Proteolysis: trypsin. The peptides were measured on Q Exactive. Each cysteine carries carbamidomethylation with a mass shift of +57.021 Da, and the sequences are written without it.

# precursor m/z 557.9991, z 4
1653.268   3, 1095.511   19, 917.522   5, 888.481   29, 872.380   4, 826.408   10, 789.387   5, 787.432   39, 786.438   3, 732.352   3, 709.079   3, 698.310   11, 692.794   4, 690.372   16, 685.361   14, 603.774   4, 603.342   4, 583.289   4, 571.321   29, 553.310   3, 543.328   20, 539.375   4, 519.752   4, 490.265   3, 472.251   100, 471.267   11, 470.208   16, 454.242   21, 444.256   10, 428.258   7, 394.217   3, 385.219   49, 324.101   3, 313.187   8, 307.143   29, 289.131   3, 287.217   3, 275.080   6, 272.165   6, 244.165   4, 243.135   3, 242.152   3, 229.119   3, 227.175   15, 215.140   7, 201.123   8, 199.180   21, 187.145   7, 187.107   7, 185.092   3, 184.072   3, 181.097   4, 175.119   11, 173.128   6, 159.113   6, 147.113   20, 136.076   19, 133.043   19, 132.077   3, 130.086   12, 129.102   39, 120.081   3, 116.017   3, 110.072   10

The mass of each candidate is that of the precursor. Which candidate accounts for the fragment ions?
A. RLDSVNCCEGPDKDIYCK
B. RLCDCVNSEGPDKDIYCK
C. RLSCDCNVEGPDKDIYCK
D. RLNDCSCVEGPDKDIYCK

A.

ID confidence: 0.99
Fragment assignments: 472.251 is b4 | 385.219 is b3 | 129.102 is y1-H2O | 571.321 is b5 | 307.143 is y2 | 454.242 is b4-H2O | 543.328 is a5 | 147.113 is y1 | 136.076 is imm(Y) | 1095.511 is y9 | 133.043 is imm(C(cam)) | 470.208 is y3 | 685.361 is b6 | 130.086 is y1-NH3 | 698.310 is y5 | 444.256 is a4 | 826.408 is y6 | 201.123 is LD-CO internal | 187.107 is SV internal | 159.113 is SV-CO internal | 275.080 is NC internal | 519.752 is y8++ | 583.289 is y4 | 603.774 is y10-H2O++ | 692.794 is y11++ | 289.131 is y2-H2O | 553.310 is b5-H2O | 229.119 is LD internal | 732.352 is PDKDIY internal | 324.101 is YC internal